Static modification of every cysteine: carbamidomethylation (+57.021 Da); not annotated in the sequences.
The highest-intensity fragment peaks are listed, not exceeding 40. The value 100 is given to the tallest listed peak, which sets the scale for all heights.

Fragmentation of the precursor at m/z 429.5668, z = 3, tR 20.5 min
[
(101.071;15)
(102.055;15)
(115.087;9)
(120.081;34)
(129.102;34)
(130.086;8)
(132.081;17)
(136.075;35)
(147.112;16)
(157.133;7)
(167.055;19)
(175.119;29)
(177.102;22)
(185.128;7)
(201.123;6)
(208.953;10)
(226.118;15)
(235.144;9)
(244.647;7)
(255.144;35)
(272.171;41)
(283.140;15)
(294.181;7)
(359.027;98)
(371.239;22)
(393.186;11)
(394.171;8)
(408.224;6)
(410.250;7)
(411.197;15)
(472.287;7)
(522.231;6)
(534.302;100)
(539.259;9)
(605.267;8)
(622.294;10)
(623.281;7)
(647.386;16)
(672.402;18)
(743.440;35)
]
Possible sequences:
1. QGPQQTLYVPR (0.99)
Cleavages seen: 8 of 10
Protein match: Beta-galactosidase-1-like protein (GLB1L, Q6UWU2)
Residues: 580-590
Organism: Homo sapiens
Neutral mass: 1285.679 Da
Order not fixed by the main ion series: Q1-P3
Matched peaks: 101.071 a1; 136.075 immonium Y; 175.119 y1; 226.118 internal PQ; 255.144 a3; 272.171 y2; 283.140 b3; 371.239 y3; 393.186 b4-H2O; 394.171 b4-NH3; 411.197 b4; 522.231 b5-NH3; 534.302 y4; 539.259 b5; 622.294 b6-H2O; 623.281 b6-NH3; 647.386 y5

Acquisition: Organism(s): Homo sapiens. Sample details: material: ejaculated spermatozoa. Proteolysis: trypsin. Fragmented using HCD.